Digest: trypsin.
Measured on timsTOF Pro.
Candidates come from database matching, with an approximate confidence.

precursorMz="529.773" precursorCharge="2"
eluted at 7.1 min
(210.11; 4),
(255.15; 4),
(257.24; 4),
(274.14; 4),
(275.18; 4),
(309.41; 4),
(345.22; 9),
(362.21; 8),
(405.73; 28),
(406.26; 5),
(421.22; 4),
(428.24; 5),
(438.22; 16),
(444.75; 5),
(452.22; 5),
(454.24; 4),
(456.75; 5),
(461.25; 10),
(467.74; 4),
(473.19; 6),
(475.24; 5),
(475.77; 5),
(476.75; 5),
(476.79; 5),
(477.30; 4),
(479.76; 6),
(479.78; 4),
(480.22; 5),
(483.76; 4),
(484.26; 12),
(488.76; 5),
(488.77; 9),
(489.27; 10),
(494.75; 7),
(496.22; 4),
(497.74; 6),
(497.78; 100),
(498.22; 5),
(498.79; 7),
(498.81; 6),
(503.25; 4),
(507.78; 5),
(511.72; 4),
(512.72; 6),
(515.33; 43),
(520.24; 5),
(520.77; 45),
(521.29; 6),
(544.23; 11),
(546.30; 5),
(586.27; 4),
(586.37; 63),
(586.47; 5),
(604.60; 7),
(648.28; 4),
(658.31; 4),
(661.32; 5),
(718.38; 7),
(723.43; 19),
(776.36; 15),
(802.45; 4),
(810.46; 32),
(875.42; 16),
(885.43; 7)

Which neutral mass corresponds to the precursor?
1057.531 Da, from (m/z − 1.00728) × 2.

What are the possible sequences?
1) M(+15.99)TSHAAVVAR [98%]

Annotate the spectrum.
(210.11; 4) ?,
(255.15; 4) ?,
(257.24; 4) ?,
(274.14; 4) ?,
(275.18; 4) ?,
(309.41; 4) ?,
(345.22; 9) y3,
(362.21; 8) y7++,
(405.73; 28) y8++,
(406.26; 5) ?,
(421.22; 4) ?,
(428.24; 5) ?,
(438.22; 16) ?,
(444.75; 5) ?,
(452.22; 5) ?,
(454.24; 4) ?,
(456.75; 5) ?,
(461.25; 10) ?,
(467.74; 4) ?,
(473.19; 6) b4,
(475.24; 5) ?,
(475.77; 5) ?,
(476.75; 5) ?,
(476.79; 5) ?,
(477.30; 4) ?,
(479.76; 6) ?,
(479.78; 4) ?,
(480.22; 5) b5-CH4SO,
(483.76; 4) ?,
(484.26; 12) ?,
(488.76; 5) ?,
(488.77; 9) ?,
(489.27; 10) ?,
(494.75; 7) ?,
(496.22; 4) ?,
(497.74; 6) ?,
(497.78; 100) prec-CH4SO++,
(498.22; 5) ?,
(498.79; 7) ?,
(498.81; 6) ?,
(503.25; 4) ?,
(507.78; 5) ?,
(511.72; 4) ?,
(512.72; 6) ?,
(515.33; 43) y5,
(520.24; 5) ?,
(520.77; 45) prec-H2O++,
(521.29; 6) ?,
(544.23; 11) b5,
(546.30; 5) ?,
(586.27; 4) ?,
(586.37; 63) y6,
(586.47; 5) ?,
(604.60; 7) ?,
(648.28; 4) ?,
(658.31; 4) ?,
(661.32; 5) ?,
(718.38; 7) ?,
(723.43; 19) y7,
(776.36; 15) ?,
(802.45; 4) ?,
(810.46; 32) y8,
(875.42; 16) ?,
(885.43; 7) ?

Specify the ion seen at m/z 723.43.
The peak at m/z 723.43 is y7: the last 7 residues (HAAVVAR), charge 1+.

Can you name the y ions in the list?
y3, y5, y6, y7 and y8.